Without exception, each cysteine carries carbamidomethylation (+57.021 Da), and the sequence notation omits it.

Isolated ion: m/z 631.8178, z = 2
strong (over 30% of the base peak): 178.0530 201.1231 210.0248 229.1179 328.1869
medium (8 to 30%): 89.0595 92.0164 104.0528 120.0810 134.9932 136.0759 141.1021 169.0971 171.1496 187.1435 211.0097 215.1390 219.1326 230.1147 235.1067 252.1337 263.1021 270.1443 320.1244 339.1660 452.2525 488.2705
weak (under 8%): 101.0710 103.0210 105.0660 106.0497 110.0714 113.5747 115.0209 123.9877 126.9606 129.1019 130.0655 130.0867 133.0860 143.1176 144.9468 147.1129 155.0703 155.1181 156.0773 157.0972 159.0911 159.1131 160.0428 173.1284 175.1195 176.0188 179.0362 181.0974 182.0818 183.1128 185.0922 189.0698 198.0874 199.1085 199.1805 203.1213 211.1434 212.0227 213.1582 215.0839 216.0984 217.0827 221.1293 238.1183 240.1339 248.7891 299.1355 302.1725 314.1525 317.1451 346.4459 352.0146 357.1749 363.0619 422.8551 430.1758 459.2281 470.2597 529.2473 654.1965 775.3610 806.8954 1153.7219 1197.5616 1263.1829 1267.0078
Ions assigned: 106.05: y1, 219.13: y2, 488.27: y5, 229.12: b2, 328.19: b3, 459.23: b4, 775.36: b7, 302.17: y3-18, 470.26: y5-18, 201.12: a2, 252.13: internal PAT-18, 270.14: internal PAT, 299.14: internal TQS-18, 317.15: internal TQS, 357.17: internal SPAT, 101.07: imm Q, 104.05: imm M
Possible sequences:
- DIVMTQSPATLS - very strong, 99%
Formula: C53H91N13O20S
Theoretical neutral mass: 1261.6224 Da
Explained intensity: 37%
Bonds covered: 6 of 11
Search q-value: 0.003
Neutral mass: 1261.621 Da

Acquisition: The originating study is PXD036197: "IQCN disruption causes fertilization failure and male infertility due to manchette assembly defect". Taxonomy: Mus musculus. Conditions of this sample: strain: C57BL/6J; material: testis; time: 8 weeks of age; extract: calmodulin immunoprecipitation eluate. Proteolytic enzyme: trypsin. Recorded on Q Exactive HF. The software merged each recognised isotope cluster into one peak at charge 1.